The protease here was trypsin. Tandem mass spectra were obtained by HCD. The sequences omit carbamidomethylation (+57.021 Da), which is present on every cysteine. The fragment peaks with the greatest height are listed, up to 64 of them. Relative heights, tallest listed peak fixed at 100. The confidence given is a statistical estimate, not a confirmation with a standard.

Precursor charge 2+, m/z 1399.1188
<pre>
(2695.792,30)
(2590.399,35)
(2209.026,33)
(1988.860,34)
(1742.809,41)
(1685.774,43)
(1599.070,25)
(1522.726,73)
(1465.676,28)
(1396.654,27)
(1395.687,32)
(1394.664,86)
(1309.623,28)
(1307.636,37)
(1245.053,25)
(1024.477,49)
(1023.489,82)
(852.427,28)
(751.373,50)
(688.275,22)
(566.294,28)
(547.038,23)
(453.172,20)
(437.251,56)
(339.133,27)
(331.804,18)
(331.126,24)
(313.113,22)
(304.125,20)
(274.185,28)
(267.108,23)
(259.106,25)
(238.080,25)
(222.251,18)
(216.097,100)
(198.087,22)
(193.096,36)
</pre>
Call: TNTDGTGYGSTGYGASGGGIGNTGQEYVR (0.90)
Modifications: none | Formula: C115H173N35O47 | Precursor mass error: +0.3 ppm | Intensity explained: 56% | Bonds covered: 12 of 28 | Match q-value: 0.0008 | Stretches of unproven order: T1-N2, T3-T11, G14-A15, G17-I20, G21-N22, G24-Q25, V28-R29
Peak identities: 198.087 is b2-H2O | 216.097 is b2 | 259.106 is internal SGGG | 274.185 is y2 | 313.113 is internal NTD-H2O | 331.126 is internal NTD | 437.251 is y3 | 566.294 is y4 | 751.373 is y6 | 852.427 is y7 | 1023.489 is y9 | 1307.636 is y13 | 1394.664 is y14 | 1522.726 is y16 | 1685.774 is y17 | 1742.809 is y18